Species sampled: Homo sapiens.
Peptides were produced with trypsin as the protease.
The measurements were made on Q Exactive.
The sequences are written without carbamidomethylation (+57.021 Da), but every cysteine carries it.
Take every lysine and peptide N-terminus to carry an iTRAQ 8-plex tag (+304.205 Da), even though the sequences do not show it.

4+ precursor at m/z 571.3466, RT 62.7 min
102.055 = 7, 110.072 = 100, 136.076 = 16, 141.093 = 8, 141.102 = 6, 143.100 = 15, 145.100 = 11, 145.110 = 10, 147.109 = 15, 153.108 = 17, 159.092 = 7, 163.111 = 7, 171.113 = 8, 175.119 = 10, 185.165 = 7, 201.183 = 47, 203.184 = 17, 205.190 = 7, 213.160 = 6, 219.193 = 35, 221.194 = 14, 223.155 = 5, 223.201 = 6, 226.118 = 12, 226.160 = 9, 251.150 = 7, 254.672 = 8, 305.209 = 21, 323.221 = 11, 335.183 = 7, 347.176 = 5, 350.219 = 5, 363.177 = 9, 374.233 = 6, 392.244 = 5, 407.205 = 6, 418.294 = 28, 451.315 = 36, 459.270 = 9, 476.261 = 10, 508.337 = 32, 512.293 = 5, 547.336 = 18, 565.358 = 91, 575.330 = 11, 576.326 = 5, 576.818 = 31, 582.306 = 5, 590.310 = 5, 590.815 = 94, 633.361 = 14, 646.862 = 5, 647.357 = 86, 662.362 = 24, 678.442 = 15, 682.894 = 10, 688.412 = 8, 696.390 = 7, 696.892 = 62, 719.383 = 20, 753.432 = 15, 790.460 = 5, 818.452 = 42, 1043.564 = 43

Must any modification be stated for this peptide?
No, there is none to report.

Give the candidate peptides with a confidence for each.
- IEDGVPQHLVLVLGGK | almost certain, 99%

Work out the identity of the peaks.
[(451.315, "y1"), (226.160, "y1^2"), (508.337, "y2"), (254.672, "y2^2"), (565.358, "y3"), (678.442, "y4"), (418.294, "b1"), (547.336, "b2"), (662.362, "b3"), (719.383, "b4"), (818.452, "b5"), (1043.564, "b7"), (590.815, "b8^2"), (647.357, "b9^2"), (696.892, "b10^2"), (753.432, "b11^2"), (582.306, "b8-NH3^2"), (790.460, "a5"), (171.113, "LG internal"), (185.165, "LV-CO internal"), (213.160, "LV internal"), (223.155, "HL-CO internal"), (226.118, "PQ internal"), (251.150, "HL internal"), (350.219, "HLV internal"), (363.177, "PQH internal"), (476.261, "PQHL internal"), (575.330, "PQHLV internal"), (688.412, "PQHLVL internal"), (102.055, "immonium E"), (110.072, "immonium H"), (305.209, "intact tag")]

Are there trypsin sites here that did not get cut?
No, none.

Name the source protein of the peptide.
Collagen alpha-3(VI) chain (COL6A3, P12111), residues 1536 to 1551.